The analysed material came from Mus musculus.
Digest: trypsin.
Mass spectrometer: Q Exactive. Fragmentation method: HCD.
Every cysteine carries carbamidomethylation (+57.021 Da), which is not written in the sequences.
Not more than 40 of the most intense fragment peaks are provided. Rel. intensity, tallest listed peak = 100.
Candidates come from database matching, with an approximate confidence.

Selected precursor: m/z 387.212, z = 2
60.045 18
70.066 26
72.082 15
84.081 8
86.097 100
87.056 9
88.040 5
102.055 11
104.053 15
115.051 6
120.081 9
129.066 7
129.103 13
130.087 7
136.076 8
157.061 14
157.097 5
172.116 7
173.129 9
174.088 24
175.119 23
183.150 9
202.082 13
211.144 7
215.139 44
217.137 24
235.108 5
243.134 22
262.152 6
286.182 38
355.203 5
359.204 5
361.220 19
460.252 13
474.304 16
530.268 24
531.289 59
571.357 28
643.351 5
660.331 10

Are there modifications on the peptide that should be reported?
None to report.

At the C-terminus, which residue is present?
R (arginine).

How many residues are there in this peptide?
7 amino acid residues.

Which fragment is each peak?
  175.119 y1 +R
  460.252 y4 +GVE
  531.289 y5 +A
  660.331 y6 +E
  243.134 b2 +LE
  215.139 a2
  129.066 int. AG
  129.103 int. GV-CO
  157.097 int. GV
  72.082 immonium V
  86.097 immonium L/I
  102.055 immonium E

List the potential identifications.
* LEAGVER | 98%

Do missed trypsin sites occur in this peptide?
Zero.

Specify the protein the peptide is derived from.
KH domain-containing protein 3 (Khdc3, Q9CWU5), residues 119 to 125 (not unique: other genes encoding it, 2).